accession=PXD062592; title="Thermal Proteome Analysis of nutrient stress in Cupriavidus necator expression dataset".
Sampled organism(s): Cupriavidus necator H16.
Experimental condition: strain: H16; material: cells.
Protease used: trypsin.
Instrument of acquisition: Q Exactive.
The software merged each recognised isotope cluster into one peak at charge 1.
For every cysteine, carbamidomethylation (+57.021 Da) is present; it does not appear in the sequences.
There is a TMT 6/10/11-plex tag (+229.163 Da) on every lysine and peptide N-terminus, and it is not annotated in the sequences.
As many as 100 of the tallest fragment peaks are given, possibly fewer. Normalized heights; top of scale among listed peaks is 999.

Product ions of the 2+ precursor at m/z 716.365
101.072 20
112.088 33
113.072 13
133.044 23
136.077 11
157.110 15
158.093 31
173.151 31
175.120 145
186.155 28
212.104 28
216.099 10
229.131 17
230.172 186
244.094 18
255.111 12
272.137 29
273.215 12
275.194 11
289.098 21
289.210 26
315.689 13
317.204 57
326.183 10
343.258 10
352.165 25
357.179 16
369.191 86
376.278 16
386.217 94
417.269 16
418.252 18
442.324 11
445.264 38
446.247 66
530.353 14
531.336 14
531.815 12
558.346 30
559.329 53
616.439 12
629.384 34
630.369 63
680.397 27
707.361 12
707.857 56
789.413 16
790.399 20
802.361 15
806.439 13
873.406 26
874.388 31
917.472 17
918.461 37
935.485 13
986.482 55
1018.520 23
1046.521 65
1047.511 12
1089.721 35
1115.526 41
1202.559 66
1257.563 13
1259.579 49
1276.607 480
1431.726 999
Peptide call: SQ(deam)IACQQPNR
Assignment confidence: 0.99
Could also be: none found
Modified residues: deamidation on Q2; Theoretical neutral mass: 1430.7139 Da; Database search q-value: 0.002; Protein: OmpA family protein (H16_A0788, Q0KDI6); Order not shown by the fragments: P8-N9
Fragment assignments: y1 +R at 175.120, y3 +PN at 386.217, y6 +CQQ at 802.361, y7 +A at 873.406, y8 +I at 986.482, y9 +Q(deam) at 1115.526, b1 +S at 317.204, b2 +Q(deam) at 446.247, b3 +I at 559.329, b4 +A at 630.369, b5 +C at 790.399, b6 +Q at 918.461, b7 +Q at 1046.521, y1-H2O at 157.110, y1-NH3 at 158.093, y2-NH3 at 272.137, y3-NH3 at 369.191, a1 at 289.210, a2 at 418.252, a3 at 531.336, a7 at 1018.520, precursor-H2O++ at 707.361, precursor-NH3++ at 707.857, precursor at 1431.726, immonium Q at 101.072, immonium R-NH3 at 112.088, immonium C(cam) at 133.044, tag ion at 230.172